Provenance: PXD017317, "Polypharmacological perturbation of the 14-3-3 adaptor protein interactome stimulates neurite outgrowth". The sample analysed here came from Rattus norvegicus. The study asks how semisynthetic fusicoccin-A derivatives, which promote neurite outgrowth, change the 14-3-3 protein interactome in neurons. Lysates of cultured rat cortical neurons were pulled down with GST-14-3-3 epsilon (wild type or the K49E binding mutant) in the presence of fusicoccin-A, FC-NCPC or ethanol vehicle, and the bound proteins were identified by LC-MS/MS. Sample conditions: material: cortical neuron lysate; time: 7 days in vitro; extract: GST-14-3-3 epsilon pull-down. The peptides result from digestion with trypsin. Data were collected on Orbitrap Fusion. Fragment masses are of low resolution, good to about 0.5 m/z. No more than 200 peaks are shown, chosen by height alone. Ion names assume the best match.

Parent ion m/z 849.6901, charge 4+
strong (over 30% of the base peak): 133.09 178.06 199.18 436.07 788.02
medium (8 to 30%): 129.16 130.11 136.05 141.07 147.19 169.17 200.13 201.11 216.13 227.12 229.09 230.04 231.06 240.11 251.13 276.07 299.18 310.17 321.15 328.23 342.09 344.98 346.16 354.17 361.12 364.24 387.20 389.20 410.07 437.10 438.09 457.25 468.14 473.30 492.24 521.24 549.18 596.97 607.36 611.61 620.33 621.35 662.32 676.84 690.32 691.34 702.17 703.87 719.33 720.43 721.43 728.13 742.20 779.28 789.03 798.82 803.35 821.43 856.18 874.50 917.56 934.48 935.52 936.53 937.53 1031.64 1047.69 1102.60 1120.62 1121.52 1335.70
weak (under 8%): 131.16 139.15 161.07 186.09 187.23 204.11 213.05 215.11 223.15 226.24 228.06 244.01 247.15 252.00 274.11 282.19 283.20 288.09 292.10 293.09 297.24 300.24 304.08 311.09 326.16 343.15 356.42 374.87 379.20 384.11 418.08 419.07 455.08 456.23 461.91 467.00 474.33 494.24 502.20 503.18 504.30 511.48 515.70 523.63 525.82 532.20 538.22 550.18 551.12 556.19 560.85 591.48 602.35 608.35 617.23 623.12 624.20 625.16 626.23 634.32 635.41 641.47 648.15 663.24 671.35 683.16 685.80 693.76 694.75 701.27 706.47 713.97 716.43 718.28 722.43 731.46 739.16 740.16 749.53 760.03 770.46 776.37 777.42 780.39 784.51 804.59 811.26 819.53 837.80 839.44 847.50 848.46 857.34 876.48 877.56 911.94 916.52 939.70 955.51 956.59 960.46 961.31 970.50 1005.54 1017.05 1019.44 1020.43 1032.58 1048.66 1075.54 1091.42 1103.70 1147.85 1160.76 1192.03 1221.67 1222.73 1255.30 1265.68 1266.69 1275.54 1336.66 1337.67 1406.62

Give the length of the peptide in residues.
It contains 29 residues.

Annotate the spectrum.
imm(Y)	136.05
y1	147.19
a2	199.18
b2	227.12
y2	310.17
b3	387.20
y3	473.30
y3 M+1	474.33
y4	620.33
y4 M+1	621.35
b5	662.32
b5 M+1	663.24
y12 2+	703.87
y5	719.33
y14 2+	788.02
y6	847.50
y7-H2O	916.52
y7	934.48
b9 or y9-H2O	1102.60
y9	1120.62
y10	1221.67
y11	1335.70
y11 M+1	1336.66
y12	1406.62

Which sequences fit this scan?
{"LIC[+57.0215]C[+57.0215]DILDVLDKHLIPAANTGESKVFYYK": 0.99}

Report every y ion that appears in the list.
y1, y2, y3, y4, y5, y6, y7, y9, y10, y11, y12 and y14.

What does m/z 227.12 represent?
m/z 227.12 is identified as b2, representing the first 2 residues (LI), charge 1+.